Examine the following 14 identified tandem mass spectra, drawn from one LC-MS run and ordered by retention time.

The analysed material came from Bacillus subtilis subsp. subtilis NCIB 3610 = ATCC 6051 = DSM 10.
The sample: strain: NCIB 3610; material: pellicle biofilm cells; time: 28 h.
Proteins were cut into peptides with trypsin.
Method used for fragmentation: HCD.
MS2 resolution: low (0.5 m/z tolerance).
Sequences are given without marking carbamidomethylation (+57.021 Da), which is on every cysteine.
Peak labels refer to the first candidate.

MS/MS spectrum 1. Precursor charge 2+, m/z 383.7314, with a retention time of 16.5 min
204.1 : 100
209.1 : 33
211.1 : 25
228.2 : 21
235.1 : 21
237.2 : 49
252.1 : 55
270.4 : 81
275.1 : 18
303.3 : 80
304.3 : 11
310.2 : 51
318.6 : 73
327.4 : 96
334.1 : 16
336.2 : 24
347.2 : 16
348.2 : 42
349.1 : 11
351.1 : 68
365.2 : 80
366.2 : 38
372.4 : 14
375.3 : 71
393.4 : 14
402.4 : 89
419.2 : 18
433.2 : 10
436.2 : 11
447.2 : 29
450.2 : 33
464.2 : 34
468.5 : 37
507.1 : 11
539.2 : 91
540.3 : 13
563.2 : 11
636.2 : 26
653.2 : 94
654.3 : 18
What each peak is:
204.1 y2
211.1 b2-NH3
228.2 b2
270.4 y5 2+
303.3 y3
327.4 y6 2+
347.2 b3-H2O
365.2 b3
402.4 y4
447.2 b4-NH3
464.2 b4
539.2 y5
540.3 y5 13C
563.2 b5
636.2 y6-NH3
653.2 y6
654.3 y6 13C
Candidate: INHVVGK
Est. probability: 0.99
Alternative assignments: none in contention
Elemental formula: C34H59N11O9
Monoisotopic mass: 765.4497 Da
Precursor error: -1.9 ppm
Order not shown by the fragments: G6-K7

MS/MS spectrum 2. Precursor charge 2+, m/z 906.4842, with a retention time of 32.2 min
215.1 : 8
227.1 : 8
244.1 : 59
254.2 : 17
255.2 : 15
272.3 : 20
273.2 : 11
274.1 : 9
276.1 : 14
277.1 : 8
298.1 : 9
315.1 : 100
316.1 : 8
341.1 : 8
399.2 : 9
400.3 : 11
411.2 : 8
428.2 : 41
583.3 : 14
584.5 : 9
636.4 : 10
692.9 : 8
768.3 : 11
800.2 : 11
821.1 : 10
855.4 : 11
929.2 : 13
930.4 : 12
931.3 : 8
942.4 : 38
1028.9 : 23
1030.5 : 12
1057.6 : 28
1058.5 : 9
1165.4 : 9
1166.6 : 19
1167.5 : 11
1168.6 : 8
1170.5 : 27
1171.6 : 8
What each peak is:
227.1 b2-NH3
244.1 b2
298.1 b3-NH3
315.1 b3
400.3 a4
411.2 b4-NH3
428.2 b4
636.4 y12 2+
692.9 y13 2+
768.3 y7
855.4 y8
942.4 y9
1057.6 y10
1058.5 y10 13C
1170.5 y11
1171.6 y11 13C
Candidate: DQALITLDSSGTGLHKR
Est. probability: 0.99
Alternative assignments: none in contention
Elemental formula: C76H130N24O27
Monoisotopic mass: 1810.9537 Da
Precursor error: +0.1 ppm
Order not shown by the fragments: D1-Q2, G11-R17

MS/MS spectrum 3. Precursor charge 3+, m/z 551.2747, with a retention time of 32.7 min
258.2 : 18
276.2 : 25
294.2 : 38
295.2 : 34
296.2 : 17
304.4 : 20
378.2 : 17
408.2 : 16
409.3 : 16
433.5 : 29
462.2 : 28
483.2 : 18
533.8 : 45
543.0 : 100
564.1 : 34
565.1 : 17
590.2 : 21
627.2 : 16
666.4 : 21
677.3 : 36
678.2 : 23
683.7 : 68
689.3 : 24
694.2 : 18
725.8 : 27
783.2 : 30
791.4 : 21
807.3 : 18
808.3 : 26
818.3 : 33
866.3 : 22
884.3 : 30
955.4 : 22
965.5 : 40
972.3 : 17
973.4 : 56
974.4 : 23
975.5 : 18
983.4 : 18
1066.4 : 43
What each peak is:
564.1 y4
677.3 y5 or b6
Candidate: AIEPHEGQLLMEER
Est. probability: 0.90
Alternative assignments: none in contention
Elemental formula: C70H114N20O24S
Monoisotopic mass: 1650.8036 Da
Precursor error: -0.8 ppm
Order not shown by the fragments: A1-L10, M11-R14

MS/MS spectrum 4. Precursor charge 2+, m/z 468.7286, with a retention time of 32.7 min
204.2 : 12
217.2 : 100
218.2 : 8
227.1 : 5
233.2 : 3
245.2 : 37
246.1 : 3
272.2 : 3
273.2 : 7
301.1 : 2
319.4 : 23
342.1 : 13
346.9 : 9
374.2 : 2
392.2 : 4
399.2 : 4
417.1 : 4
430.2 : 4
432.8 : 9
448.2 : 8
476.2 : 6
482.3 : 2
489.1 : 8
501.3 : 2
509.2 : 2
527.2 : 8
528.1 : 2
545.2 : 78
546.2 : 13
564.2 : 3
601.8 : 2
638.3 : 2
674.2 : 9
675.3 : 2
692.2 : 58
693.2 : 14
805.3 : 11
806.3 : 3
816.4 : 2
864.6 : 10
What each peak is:
204.2 y2
217.2 a2
227.1 b2-H2O
245.2 b2
273.2 y5 2+
301.1 y3-H2O
319.4 y3
346.9 y6 2+
374.2 b3-H2O
392.2 b3
430.2 y4-H2O
448.2 y4
489.1 b4
527.2 y5-H2O
545.2 y5
546.2 y5 13C
674.2 y6-H2O
692.2 y6
693.2 y6 13C
805.3 y7
806.3 y7 13C
Candidate: MLFPEDGK
Est. probability: 0.99
Alternative assignments: none in contention
Elemental formula: C42H65N9O13S
Monoisotopic mass: 935.4423 Da
Precursor error: +0.4 ppm
Order not shown by the fragments: G7-K8

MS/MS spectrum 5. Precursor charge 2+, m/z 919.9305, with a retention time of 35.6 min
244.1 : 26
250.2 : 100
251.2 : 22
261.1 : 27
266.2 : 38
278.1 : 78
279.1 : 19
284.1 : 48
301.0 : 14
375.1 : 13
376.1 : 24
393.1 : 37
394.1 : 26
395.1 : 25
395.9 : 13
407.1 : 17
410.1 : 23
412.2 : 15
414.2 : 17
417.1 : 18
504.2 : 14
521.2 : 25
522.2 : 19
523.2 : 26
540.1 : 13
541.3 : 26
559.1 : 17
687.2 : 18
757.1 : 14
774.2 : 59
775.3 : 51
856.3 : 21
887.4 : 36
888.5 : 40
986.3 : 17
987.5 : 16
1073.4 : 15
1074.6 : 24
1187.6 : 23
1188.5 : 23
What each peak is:
250.2 a2
261.1 b2-NH3
266.2 y2-H2O
278.1 b2
284.1 y2
375.1 b3-H2O
376.1 b3-NH3
393.1 b3
412.2 y3
504.2 b4-NH3
521.2 b4
523.2 y4-NH3
540.1 y4
687.2 y5
774.2 y6
887.4 y7
986.3 y8
1073.4 y9
1187.6 y10
Candidate: NYDQMNSVISFQQHK
Est. probability: 0.99
Alternative assignments: none in contention
Elemental formula: C79H119N23O26S
Monoisotopic mass: 1837.8417 Da
Precursor error: +2.6 ppm
Order not shown by the fragments: N1-Y2, H14-K15

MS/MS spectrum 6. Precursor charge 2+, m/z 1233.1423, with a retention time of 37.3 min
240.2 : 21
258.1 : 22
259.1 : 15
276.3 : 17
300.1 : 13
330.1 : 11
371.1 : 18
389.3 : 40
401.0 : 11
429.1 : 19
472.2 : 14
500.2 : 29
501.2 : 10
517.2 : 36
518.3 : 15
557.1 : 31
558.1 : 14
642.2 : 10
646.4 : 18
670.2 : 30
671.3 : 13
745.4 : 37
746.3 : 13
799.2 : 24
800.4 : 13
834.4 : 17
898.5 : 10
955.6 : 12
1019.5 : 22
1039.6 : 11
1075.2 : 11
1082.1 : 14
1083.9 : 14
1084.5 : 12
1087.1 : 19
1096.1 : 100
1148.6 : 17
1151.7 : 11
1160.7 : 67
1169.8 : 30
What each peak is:
258.1 y2-H2O
276.3 y2
300.1 b3
371.1 y3-H2O
389.3 y3
429.1 b4
472.2 a5
500.2 b5
501.2 b5 13C
517.2 y4
518.3 y4 13C
557.1 b6
558.1 b6 13C
642.2 a7
646.4 y5
670.2 b7
671.3 b7 13C
745.4 y6
746.3 y6 13C
799.2 b8
800.4 b8 13C
898.5 y15 2+
1084.5 y9-H2O
Candidate: AVEEAGIEPVDRPEIDVEKIEK
Est. probability: 0.99
Alternative assignments: none in contention
Elemental formula: C107H177N27O39
Monoisotopic mass: 2464.2697 Da
Precursor error: +0.1 ppm
Order not shown by the fragments: A1-E3, P9-D16, E21-K22

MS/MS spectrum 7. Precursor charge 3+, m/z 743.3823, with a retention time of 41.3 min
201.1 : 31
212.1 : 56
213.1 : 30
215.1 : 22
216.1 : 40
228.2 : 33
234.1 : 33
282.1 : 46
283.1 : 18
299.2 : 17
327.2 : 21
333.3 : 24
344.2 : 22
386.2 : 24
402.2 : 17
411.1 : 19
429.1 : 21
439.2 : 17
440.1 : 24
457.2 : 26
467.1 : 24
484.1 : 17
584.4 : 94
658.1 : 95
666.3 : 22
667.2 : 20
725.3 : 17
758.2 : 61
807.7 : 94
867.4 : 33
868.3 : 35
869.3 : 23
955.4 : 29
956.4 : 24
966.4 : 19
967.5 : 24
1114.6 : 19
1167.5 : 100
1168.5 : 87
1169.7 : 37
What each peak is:
212.1 b3-H2O
234.1 y2
439.2 y11 3+
484.1 b6-H2O
584.4 y10 2+
658.1 y11 2+
666.3 y5
758.2 y13 2+
807.7 y14 2+
868.3 y7
869.3 y7 13C
955.4 y8
1167.5 y10
1168.5 y10 13C
Candidate: ASAGTNIVTVFPDSSDRYISK
Est. probability: 0.90
Alternative assignments: none in contention
Elemental formula: C97H154N26O34
Monoisotopic mass: 2227.1121 Da
Precursor error: +5.8 ppm
Order not shown by the fragments: A1-I7, T9-V10, P12-D13, S15-D16, R17-I19, S20-K21

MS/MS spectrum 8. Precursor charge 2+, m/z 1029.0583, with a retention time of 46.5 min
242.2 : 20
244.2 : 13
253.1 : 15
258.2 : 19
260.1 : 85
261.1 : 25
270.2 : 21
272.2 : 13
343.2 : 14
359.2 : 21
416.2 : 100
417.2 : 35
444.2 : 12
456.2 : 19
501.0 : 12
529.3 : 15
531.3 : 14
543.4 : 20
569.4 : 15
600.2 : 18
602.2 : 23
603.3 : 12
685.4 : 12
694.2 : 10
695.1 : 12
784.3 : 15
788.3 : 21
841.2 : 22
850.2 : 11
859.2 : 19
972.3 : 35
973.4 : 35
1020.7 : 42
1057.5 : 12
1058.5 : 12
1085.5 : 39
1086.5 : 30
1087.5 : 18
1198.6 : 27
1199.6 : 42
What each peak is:
242.2 a2 or y2-H2O
253.1 b2-NH3
260.1 y2
270.2 b2
359.2 y3
416.2 y4
417.2 y4 13C
456.2 b4
531.3 y5
543.4 y11 2+ or b10 2+
569.4 b5
602.2 y6
603.3 y6 13C
784.3 b7
788.3 y8
859.2 y9
1057.5 a10
1085.5 y11
1086.5 y11 13C
1198.6 b11
1199.6 y12-NH3
Candidate: LRGELSQGMILAGEADGVLK
Est. probability: 0.99
Alternative assignments: none in contention
Elemental formula: C88H153N25O29S
Monoisotopic mass: 2056.0987 Da
Precursor error: +1.6 ppm
Order not shown by the fragments: L1-R2, G3-E4, S6-Q7, G8-M9, G13-E14, L19-K20

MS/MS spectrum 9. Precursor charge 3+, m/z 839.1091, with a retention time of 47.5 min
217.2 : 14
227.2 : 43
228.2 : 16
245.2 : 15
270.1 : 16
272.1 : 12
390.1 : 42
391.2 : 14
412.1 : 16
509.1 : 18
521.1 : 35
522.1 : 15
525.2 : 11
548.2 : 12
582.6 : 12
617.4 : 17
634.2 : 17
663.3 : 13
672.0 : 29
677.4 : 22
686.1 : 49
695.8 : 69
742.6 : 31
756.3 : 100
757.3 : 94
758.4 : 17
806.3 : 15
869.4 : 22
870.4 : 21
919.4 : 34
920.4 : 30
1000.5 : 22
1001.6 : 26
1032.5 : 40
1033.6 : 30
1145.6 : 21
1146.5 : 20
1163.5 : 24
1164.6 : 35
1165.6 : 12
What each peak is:
272.1 y2
525.2 b12 2+
548.2 y4
617.4 b14 2+
677.4 y5
686.1 b15 2+
742.6 b16 2+
806.3 y6 or y14 2+
919.4 y7
1032.5 y8
1033.6 y8 13C
1145.6 y9
Candidate: RAGLSSFGAGGSNAHIILEEYIPR
Est. probability: 0.90
Alternative assignments: none in contention
Elemental formula: C111H175N33O34
Monoisotopic mass: 2514.2979 Da
Precursor error: +3.0 ppm
Order not shown by the fragments: R1-S12, N13-A14, L18-E19, Y21-I22, P23-R24

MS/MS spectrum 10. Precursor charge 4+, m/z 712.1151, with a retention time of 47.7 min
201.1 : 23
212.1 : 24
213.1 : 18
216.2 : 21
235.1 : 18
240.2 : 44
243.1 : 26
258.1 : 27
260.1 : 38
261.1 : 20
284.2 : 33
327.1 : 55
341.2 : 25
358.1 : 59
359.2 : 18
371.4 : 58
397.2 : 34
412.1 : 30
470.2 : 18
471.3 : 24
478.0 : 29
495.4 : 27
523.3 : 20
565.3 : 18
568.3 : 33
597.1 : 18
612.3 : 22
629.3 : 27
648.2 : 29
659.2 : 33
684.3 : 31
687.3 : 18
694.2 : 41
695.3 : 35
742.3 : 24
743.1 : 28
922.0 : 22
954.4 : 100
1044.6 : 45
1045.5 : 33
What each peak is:
243.1 y2-H2O or b2-NH3
260.1 b2
341.2 y6 2+ or y3-NH3
358.1 y3
359.2 y3 13C
471.3 y4
495.4 y13 3+
568.3 y5
694.2 y12 2+
742.3 y13 2+
1044.6 y9
1045.5 y9 13C
Candidate: MQSQKPWLAEYPNDIPHELPLPNK
Est. probability: 0.90
Alternative assignments: none in contention
Elemental formula: C130H197N33O37S
Monoisotopic mass: 2844.4269 Da
Precursor error: +1.5 ppm
Order not shown by the fragments: M1-Q2, S3-Y11, N13-I15, P16-L19, P22-K24

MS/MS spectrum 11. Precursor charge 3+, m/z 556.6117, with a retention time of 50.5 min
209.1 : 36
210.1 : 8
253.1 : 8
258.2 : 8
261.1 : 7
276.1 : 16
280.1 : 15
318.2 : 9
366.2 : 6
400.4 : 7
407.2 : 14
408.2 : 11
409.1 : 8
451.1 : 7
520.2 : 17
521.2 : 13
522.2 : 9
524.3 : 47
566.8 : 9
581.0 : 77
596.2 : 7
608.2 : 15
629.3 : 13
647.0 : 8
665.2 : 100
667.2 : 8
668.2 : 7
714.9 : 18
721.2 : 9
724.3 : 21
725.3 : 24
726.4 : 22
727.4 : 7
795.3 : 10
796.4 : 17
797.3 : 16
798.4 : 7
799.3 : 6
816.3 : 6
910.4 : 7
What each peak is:
253.1 b2
366.2 b3
608.2 b5
721.2 b6
816.3 y7
Candidate: DHLLELMQDFAHAK
Est. probability: 0.90
Alternative assignments: none in contention
Elemental formula: C74H114N20O22S
Monoisotopic mass: 1666.8137 Da
Precursor error: -0.3 ppm
Order not shown by the fragments: D1-H2, L4-E5, Q8-K14

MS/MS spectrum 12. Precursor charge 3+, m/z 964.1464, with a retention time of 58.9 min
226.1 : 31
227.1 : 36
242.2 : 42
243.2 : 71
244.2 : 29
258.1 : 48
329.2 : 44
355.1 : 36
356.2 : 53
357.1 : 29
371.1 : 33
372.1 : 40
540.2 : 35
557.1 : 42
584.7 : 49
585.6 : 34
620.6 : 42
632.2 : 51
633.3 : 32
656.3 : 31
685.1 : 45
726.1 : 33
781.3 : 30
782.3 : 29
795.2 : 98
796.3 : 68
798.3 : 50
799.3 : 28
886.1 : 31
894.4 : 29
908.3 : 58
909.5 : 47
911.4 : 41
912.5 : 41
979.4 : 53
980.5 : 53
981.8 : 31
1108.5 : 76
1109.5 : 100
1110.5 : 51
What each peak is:
243.2 b2
372.1 b3
557.1 b5
632.2 y5
685.1 b6
795.2 y6
798.3 b7
799.3 b7 13C
894.4 b8-NH3
908.3 y7
911.4 b8
979.4 y8
1108.5 y9
Candidate: NQENAQLIQEAATGAGSVEAIYNTLER
Est. probability: 0.90
Alternative assignments: none in contention
Elemental formula: C121H196N36O46
Monoisotopic mass: 2889.4104 Da
Precursor error: +2.4 ppm
Order not shown by the fragments: N1-Q2, N4-A5, Q9-V18, N23-R27

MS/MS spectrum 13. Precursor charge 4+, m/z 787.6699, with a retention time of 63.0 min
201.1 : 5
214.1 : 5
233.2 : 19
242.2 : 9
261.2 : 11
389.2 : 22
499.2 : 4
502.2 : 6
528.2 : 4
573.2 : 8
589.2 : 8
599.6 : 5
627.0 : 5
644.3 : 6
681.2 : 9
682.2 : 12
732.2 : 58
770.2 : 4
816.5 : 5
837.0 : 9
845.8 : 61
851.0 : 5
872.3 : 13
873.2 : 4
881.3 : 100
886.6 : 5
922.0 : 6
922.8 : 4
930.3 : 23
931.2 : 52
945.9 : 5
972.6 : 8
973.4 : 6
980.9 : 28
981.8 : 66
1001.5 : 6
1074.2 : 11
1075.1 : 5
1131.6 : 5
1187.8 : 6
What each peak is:
233.2 a2
261.2 b2
389.2 b3
502.2 b4
573.2 b5
644.3 b6
681.2 y11 2+
732.2 y12 2+
845.8 y14 2+
872.3 y15-H2O 2+
881.3 y15 2+
930.3 y16 2+
980.9 y17 2+
1001.5 b9
1074.2 y18 2+
1187.8 b10
Candidate: FLQLAAENNWTVANLTSAAQYFHILRR
Est. probability: 0.99
Alternative assignments: none in contention
Elemental formula: C144H219N41O39
Monoisotopic mass: 3146.6414 Da
Precursor error: +2.9 ppm
Order not shown by the fragments: F1-L2, E7-N9, N14-L15, S17-R27

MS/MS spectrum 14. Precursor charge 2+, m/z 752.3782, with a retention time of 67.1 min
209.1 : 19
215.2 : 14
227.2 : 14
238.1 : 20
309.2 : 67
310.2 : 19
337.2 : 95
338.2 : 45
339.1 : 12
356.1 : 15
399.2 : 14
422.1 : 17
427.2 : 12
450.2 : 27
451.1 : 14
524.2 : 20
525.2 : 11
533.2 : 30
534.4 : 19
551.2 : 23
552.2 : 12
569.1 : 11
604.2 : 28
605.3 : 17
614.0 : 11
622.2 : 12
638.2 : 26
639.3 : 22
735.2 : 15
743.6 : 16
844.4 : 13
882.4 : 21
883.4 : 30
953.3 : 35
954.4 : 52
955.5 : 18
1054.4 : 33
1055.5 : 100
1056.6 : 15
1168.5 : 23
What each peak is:
209.1 b2
238.1 a3
309.2 a4
337.2 b4
338.2 y2
422.1 a5
450.2 b5
524.2 y3
533.2 b6-H2O
551.2 b6
604.2 b7-H2O
622.2 b7
638.2 y4
743.6 prec-H2O 2+
882.4 y6
953.3 y7
1054.4 y8
Candidate: (pyro)-QPGALTAMLNWYR
Est. probability: 0.99
Alternative assignments: none in contention
Elemental formula: C69H102N18O18S
Monoisotopic mass: 1502.7340 Da
Precursor error: +5.2 ppm
Order not shown by the fragments: Q1-P2, G3-A4, M8-L9, Y12-R13